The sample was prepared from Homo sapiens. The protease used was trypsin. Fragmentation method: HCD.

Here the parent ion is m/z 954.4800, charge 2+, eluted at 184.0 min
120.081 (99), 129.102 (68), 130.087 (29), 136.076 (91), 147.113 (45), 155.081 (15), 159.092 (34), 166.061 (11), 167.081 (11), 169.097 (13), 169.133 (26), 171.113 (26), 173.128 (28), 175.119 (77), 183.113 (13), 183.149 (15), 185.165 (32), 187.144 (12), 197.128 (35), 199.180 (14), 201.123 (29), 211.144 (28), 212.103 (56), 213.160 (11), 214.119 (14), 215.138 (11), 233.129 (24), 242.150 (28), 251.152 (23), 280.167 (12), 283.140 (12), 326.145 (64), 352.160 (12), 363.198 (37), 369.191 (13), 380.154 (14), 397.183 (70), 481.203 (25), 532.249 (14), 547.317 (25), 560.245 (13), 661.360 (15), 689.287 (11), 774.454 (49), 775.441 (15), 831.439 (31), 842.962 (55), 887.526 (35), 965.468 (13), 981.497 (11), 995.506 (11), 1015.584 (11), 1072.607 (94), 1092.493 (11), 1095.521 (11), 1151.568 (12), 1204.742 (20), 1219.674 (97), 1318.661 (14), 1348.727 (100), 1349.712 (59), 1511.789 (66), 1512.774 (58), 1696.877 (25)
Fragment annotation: 175.119 = y1+; 363.198 = y3+; 547.317 = y5+; 661.360 = y6+; 774.454 = y7+; 887.526 = y8+; 1015.584 = y9+; 1072.607 = y10+; 1219.674 = y11+; 1348.727 = y12+; 1511.789 = y13+; 1696.877 = y15+; 212.103 = b2+; 326.145 = b3+; 397.183 = b4+; 560.245 = b5+; 689.287 = b6+; 380.154 = b4-NH3+; 532.249 = a5+; 173.128 = LS-CO internal; 183.113 = LS-H2O internal; 201.123 = LS internal; 242.150 = QI internal; 120.081 = F immonium; 136.076 = Y immonium
Candidate: PNNAYEFGQIINALSTR
Confidence: near certain, 99%
PTMs: none
Formula: C84H130N24O27
Calculated monoisotopic mass: 1906.9537 Da
Error: -4.3 ppm
Protein match: Sperm-associated antigen 1 (SPAG1, Q07617)
Residues: 803-819
Neutral mass: 1906.945 Da
Order not shown by the fragments: P1-N2, A13-L14, S15-T16